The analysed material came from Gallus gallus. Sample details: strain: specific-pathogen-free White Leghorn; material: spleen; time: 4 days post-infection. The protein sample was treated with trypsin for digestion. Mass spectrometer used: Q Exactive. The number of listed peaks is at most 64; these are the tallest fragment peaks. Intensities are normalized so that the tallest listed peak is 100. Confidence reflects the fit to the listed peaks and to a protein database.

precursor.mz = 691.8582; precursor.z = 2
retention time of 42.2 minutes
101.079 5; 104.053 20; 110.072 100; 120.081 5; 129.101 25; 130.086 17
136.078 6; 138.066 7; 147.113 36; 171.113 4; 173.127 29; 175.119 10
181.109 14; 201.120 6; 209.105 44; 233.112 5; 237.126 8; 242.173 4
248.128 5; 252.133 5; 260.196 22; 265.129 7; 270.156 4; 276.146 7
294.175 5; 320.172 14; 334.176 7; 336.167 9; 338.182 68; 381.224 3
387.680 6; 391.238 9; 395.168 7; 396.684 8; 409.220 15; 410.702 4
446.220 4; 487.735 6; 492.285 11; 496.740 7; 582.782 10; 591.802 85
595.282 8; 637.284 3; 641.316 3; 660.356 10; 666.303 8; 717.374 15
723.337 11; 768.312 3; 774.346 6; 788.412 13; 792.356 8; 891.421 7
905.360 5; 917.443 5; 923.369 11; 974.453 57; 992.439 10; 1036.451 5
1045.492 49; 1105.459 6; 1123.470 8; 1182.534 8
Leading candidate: TVHAGEAGPATMIK, high, 99%
Mods: none
Chemical formula: C59H99N17O19S
Theoretical neutral mass: 1381.7024 Da
Backbone bonds with an ion: 10 of 13
From protein: Adenosine deaminase (ADA, Q5ZKP6)
Organism: Gallus gallus
Stretches of unproven order: T1-V2, G5-E6, A7-G8
Explained peaks: y1 at 147.113, y2 at 260.196, y3 at 391.238, y4 at 492.285, y12^2+ at 591.802, b2 at 201.120, b3 at 338.182, b4 at 409.220, b6 at 595.282, b8 at 723.337, b9^2+ at 410.702, b10 at 891.421, b10^2+ at 446.220, b11^2+ at 496.740, y1-H2O at 129.101, y1-NH3 at 130.086, b3-H2O at 320.172, b11-H2O^2+ at 487.735, a2 at 173.127, a4 at 381.224, int. HA-CO at 181.109, int. HA at 209.105, int. HAGE at 395.168, immonium M at 104.053, immonium H at 110.072